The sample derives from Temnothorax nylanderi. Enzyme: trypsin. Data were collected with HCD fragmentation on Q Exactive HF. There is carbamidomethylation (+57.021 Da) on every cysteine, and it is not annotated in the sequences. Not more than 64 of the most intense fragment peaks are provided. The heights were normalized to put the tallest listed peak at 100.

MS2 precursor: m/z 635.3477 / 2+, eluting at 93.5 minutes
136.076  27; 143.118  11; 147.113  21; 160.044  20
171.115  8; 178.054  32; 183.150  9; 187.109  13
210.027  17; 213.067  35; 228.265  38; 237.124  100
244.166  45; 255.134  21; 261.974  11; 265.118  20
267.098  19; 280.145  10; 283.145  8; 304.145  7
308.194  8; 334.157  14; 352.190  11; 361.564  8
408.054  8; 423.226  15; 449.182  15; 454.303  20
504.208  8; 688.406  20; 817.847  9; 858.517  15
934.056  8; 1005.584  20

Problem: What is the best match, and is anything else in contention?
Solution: TYFGIAYPLPK 0.99

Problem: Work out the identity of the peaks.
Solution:
mz,ion
147.11,y1
244.17,y2
454.30,y4
688.41,y6
858.52,y8
1005.58,y9
265.12,b2
237.12,a2
143.12,internal GI-CO
171.12,internal GI
136.08,immonium Y

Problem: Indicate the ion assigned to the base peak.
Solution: m/z 237.124 is due to a2, that is, the first 2 residues (TY), charge 1+, minus CO.

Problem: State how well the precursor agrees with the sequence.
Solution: Since the calculated m/z is 635.3475, the error works out to +0.3 ppm.

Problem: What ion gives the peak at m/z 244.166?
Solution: Peak m/z 244.166 -> y2: the last 2 residues (PK), charge 1+.